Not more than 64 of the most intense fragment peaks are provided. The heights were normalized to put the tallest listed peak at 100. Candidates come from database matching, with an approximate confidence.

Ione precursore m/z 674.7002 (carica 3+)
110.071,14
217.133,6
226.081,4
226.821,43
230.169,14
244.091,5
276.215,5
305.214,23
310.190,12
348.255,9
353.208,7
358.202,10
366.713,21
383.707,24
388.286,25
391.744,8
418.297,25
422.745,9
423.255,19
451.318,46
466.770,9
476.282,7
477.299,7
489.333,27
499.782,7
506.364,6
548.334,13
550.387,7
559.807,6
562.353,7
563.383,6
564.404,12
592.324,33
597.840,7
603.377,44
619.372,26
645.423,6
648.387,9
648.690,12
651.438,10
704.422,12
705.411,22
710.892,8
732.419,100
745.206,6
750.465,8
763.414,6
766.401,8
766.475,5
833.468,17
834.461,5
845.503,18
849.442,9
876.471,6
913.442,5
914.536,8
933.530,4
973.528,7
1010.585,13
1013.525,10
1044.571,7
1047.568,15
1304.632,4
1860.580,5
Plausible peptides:
1) (tmtpro)-ATAAM(ox)M(ox)VPFDSIK(tmtpro) [0.99]
Modifications: a TMTpro tag on the N-terminus, oxidation on M5, oxidation on M6 and a TMTpro tag on K13
Chemical formula: C77[13C]14H150N16[15N]4O26S2
Precursor error: -1.7 ppm
Matched intensity: 20%
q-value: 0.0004
Observed mass: 2021.079 Da
Assigned peaks: 451.318 [y1], 564.404 [y2], 651.438 [y3], 1010.585 [y6], 477.299 [b2], 548.334 [b3], 619.372 [b4], 766.401 [b5], 913.442 [b6], 849.442 [b6-64], 348.255 [a1], 305.214 [cleaved tag]

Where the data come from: Proteolysis was carried out with trypsin. The instrument used was Orbitrap Fusion Lumos.